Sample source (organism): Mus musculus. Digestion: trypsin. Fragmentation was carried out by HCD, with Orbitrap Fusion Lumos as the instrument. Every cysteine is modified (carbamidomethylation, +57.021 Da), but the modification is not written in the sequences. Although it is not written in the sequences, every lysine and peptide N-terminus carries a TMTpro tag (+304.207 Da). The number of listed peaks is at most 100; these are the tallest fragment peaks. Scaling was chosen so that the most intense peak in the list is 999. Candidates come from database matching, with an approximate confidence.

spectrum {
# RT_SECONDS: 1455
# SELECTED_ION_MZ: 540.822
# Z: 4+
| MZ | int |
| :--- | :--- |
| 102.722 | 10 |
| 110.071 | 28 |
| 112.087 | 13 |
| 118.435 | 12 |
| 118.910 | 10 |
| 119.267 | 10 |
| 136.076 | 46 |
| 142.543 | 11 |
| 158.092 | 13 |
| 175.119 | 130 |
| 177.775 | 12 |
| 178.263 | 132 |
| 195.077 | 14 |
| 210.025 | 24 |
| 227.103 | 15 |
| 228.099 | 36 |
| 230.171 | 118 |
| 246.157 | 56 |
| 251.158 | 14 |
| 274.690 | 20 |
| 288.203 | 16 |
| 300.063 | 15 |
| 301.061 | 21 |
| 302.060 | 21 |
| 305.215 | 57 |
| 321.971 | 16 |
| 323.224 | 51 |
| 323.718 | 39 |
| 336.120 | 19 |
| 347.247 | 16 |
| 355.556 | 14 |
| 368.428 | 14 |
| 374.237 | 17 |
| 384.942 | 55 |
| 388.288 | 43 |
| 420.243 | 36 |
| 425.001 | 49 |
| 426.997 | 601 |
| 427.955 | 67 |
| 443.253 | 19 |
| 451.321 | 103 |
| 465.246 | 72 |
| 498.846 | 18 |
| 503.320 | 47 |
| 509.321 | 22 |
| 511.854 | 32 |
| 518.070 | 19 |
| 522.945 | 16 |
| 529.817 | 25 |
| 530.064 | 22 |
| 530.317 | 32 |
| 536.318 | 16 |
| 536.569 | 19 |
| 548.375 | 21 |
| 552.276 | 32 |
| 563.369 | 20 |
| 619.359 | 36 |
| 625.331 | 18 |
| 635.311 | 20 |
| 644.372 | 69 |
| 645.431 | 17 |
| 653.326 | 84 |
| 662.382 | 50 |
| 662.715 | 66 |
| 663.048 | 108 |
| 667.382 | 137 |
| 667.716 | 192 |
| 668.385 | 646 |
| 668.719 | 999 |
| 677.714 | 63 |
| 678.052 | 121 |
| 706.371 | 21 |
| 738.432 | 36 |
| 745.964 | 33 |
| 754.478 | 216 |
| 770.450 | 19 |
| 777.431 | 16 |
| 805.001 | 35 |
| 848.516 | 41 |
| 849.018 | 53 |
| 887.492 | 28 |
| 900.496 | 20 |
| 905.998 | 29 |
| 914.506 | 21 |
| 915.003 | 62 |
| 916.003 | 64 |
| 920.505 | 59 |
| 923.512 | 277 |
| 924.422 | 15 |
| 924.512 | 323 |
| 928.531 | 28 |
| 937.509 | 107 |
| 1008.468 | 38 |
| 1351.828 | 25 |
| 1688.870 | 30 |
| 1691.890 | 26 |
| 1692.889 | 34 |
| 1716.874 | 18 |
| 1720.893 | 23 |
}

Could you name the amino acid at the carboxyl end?
Arginine [R].

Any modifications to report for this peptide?
Negative.

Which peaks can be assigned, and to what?
R-NH3 immonium 112.09 | y1-NH3+ 158.09 | y1+ 175.12 | cleaved tag 305.22 | y3+++ 347.25 | y4+++ 384.94 | y5+++ 427.96 | b1+ 465.25 | y7+++ 503.32 | y3-NH3++ 511.85 | parent-H2O++++ 536.32 | parent-NH3++++ 536.57 | b2+ 552.28 | a3+ 625.33 | b3-H2O+ 635.31 | b3+ 653.33 | b9+++ 662.72 | b9+++ isotope 663.05 | y7-NH3++ 745.96 | y7++ 754.48 | b8++ 777.43 | y8++ 805.00 | y9++ 848.52 | y9++ isotope 849.02 | b6+ 1008.47

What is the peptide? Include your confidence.
CSTPEEIKKR
Probability: 99%
Alternatives: n/a

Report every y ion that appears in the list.
y1, y3, y4, y5, y7, y8 and y9.

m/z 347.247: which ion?
The ion y3+++ gives the peak at m/z 347.247; it corresponds to the last 3 residues (KKR), charge 3+.

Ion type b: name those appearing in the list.
b1, b2, b3, b6, b8 and b9.